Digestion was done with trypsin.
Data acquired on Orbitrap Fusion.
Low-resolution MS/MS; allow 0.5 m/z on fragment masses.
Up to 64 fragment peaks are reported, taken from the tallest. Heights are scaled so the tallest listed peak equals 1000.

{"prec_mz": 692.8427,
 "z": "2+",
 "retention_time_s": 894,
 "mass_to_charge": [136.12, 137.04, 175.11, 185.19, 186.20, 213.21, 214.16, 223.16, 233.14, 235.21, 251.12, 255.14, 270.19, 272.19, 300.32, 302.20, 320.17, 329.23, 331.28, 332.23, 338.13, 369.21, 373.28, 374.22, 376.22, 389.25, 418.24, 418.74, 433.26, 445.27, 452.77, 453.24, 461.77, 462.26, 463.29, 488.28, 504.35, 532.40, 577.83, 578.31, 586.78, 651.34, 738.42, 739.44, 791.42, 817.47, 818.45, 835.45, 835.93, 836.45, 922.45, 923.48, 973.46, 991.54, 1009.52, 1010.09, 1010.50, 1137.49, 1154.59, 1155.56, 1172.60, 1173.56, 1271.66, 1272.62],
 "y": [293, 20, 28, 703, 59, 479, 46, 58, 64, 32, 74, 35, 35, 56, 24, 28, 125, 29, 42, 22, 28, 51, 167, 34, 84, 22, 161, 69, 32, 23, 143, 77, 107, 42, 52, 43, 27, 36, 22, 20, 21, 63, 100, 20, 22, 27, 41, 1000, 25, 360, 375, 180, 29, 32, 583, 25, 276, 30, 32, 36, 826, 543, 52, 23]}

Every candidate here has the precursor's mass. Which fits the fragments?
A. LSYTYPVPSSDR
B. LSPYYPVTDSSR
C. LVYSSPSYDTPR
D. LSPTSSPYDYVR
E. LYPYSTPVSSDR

C, LVYSSPSYDTPR.

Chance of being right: 99%
Labelled peaks: [(835.45, "y7"), (1172.60, "y10"), (185.19, "a2"), (1009.52, "y9"), (1173.56, "y10 iso1"), (213.21, "b2"), (922.45, "y8"), (136.12, "Y immonium"), (923.48, "y8 iso1"), (373.28, "y3"), (418.24, "y7++"), (452.77, "y8-H2O++"), (461.77, "y8++"), (738.42, "y6"), (376.22, "b3"), (651.34, "y5"), (272.19, "y2"), (463.29, "b4"), (1271.66, "y11"), (488.28, "y4"), (818.45, "y7-NH3"), (532.40, "b5-H2O"), (1155.56, "y10-NH3"), (255.14, "y2-NH3"), (374.22, "y3 iso1"), (991.54, "y9-H2O"), (1154.59, "y10-H2O"), (175.11, "y1"), (817.47, "y7-H2O"), (1272.62, "y11 iso1"), (445.27, "b4-H2O"), (586.78, "y10++"), (739.44, "y6 iso1")]